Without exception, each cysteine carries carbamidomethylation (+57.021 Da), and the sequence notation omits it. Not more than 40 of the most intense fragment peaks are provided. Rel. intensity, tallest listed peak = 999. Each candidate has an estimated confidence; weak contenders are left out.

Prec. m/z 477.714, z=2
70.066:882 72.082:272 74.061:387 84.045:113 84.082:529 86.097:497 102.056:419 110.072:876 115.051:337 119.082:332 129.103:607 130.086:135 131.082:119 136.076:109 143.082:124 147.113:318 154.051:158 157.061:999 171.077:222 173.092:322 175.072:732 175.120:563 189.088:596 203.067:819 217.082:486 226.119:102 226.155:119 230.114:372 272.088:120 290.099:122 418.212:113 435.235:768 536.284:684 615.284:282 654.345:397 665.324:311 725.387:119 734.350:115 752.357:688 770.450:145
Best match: SDSETPYR
ID confidence: high
Mods: none
Molecular formula: C39H59N11O17
Matched intensity: 45%
Species: Mus musculus
Residues whose order the peaks leave open: S1-D2, P6-Y7
Peak assignments: 175.120 -> y1+ | 435.235 -> y3+ | 536.284 -> y4+ | 665.324 -> y5+ | 752.357 -> y6+ | 203.067 -> b2+ | 290.099 -> b3+ | 418.212 -> y3-NH3+ | 734.350 -> y6-H2O+ | 272.088 -> b3-H2O+ | 175.072 -> a2+ | 70.066 -> Imm-P | 74.061 -> Imm-T | 84.045 -> Imm-E-H2O | 102.056 -> Imm-E | 136.076 -> Imm-Y

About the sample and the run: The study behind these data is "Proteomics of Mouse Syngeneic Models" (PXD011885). Sample species: Mus musculus. Conditions of this sample: strain: RENCA; tumor type: renal cancer; extract: membrane-enriched fraction. Digested with trypsin. The peptide ions were fragmented by HCD; the mass spectrometer was Q Exactive.